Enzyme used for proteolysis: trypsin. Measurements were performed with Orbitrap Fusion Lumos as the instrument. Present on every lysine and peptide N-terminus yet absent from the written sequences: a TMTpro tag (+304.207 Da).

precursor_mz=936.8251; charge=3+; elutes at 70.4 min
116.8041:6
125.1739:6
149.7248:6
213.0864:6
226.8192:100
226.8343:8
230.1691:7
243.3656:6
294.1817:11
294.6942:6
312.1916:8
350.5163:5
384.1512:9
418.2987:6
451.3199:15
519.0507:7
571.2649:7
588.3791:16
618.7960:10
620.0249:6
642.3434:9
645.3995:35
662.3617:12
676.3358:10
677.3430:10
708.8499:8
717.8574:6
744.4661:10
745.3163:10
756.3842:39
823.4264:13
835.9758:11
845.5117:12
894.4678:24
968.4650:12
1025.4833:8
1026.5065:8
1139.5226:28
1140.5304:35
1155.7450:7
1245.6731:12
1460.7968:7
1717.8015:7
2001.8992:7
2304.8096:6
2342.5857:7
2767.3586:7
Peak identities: 451.3199 = y1 +K; 588.3791 = y2 +H; 294.6942 = y2 2+; 645.3995 = y3 +G; 744.4661 = y4 +V; 845.5117 = y5 +T; 1245.6731 = y9; 642.3434 = b3 +SSY; 756.3842 = b4 +N; 968.4650 = b6 +PD; 1025.4833 = b7 +G; 1139.5226 = b8 +N; 294.1817 = int PLT-H2O; 312.1916 = int PLT; 384.1512 = int NPDG; 1140.5304 = b8 13C
Sequence: SSYNPDGNPLTIGEDVTVGHK, 99%
Modified residues: only the fixed ones
Molecular formula: C110[13C]14H196N28[15N]4O41
Theoretical neutral mass: 2807.4587 Da
Precursor error: -1.9 ppm
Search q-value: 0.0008
Observed mass: 2807.453 Da